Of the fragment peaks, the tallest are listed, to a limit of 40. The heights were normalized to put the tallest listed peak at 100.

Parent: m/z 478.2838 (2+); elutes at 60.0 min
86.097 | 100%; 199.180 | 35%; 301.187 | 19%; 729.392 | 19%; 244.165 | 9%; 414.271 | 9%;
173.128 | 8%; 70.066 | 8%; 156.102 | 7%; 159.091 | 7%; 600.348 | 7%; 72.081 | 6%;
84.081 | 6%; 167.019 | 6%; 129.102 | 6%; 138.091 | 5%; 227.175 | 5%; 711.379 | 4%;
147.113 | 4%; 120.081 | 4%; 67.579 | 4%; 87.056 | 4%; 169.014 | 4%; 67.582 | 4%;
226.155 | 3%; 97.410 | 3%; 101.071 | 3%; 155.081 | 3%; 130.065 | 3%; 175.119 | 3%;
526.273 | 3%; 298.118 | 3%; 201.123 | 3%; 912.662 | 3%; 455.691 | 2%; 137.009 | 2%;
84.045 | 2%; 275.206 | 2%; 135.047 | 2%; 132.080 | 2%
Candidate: LIEWLGPK
Match confidence: 99%
PTMs: none
Molecular formula: C47H74N10O11
Calculated mass: 954.5539 Da
Precursor error: -0.8 ppm
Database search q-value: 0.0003
Precursor neutral mass: 954.553 Da
Residues the ladder does not order: none
Explained peaks:
86.097 | 100% <immonium L/I>; 199.180 | 35% <a2>; 301.187 | 19% <y3>; 729.392 | 19% <y6>; 244.165 | 9% <y2>; 414.271 | 9% <y4>;
173.128 | 8% <?>; 70.066 | 8% <immonium P>; 156.102 | 7% <?>; 159.091 | 7% <immonium W>; 600.348 | 7% <y5>; 72.081 | 6% <?>;
84.081 | 6% <immonium K-NH3>; 167.019 | 6% <?>; 129.102 | 6% <y1-H2O>; 138.091 | 5% <?>; 227.175 | 5% <b2>; 711.379 | 4% <y6-H2O>;
147.113 | 4% <y1>; 120.081 | 4% <?>; 67.579 | 4% <?>; 87.056 | 4% <?>; 169.014 | 4% <?>; 67.582 | 4% <?>;
226.155 | 3% <y2-H2O>; 97.410 | 3% <?>; 101.071 | 3% <?>; 155.081 | 3% <internal GP>; 130.065 | 3% <?>; 175.119 | 3% <?>;
526.273 | 3% <?>; 298.118 | 3% <?>; 201.123 | 3% <?>; 912.662 | 3% <?>; 455.691 | 2% <?>; 137.009 | 2% <?>;
84.045 | 2% <immonium E-H2O>; 275.206 | 2% <?>; 135.047 | 2% <?>; 132.080 | 2% <?>

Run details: Protease: trypsin. The spectra come from Q Exactive, and fragmentation was by HCD.